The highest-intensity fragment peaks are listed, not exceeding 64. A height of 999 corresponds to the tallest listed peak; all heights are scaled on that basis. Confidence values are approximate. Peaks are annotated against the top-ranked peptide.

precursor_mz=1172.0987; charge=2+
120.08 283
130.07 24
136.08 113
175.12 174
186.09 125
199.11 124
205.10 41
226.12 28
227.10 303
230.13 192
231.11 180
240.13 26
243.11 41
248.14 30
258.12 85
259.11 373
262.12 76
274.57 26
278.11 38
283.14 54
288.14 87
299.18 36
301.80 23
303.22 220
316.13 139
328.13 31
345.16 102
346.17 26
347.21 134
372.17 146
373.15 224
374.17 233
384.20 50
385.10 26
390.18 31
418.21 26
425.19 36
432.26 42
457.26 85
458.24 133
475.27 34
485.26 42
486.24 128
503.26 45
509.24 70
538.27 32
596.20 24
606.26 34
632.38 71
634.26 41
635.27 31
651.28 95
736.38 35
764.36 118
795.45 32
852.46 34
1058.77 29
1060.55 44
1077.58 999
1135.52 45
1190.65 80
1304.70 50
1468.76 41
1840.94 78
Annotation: 175.12: y1, 303.22: y2, 432.26: y3, 632.38: y5, 795.45: y6, 852.46: y7, 1077.58: y9, 1190.65: y10, 1304.70: y11, 1840.94: y15, 390.18: b4, 503.26: b5, 1060.55: y9-NH3, 258.12: b2-H2O, 259.11: b2-NH3, 316.13: b3-NH3, 372.17: b4-H2O, 373.15: b4-NH3, 485.26: b5-H2O, 486.24: b5-NH3, 1135.52: b10-H2O, 248.14: a2, 475.27: a5, 199.11: internal PE-CO, 205.10: internal FG, 226.12: internal PQ, 227.10: internal PE, 262.12: internal FGG, 278.11: internal YN, 283.14: internal PQG, 374.17: internal PEF, 425.19: internal FYN, 538.27: internal FYNI, 651.28: internal PEFYN, 764.36: internal PEFYNI, 120.08: immonium F, 136.08: immonium Y
Suggested sequence: QFGGLPEFYNIPQGYTVEKR, 99%
Mods: none | Residues the ladder does not order: Q1-G4, P6-Y9, P12-Q13, T16-V17

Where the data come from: Taxon: Homo sapiens. Protease for the digest: trypsin. The peptide ions were fragmented by HCD.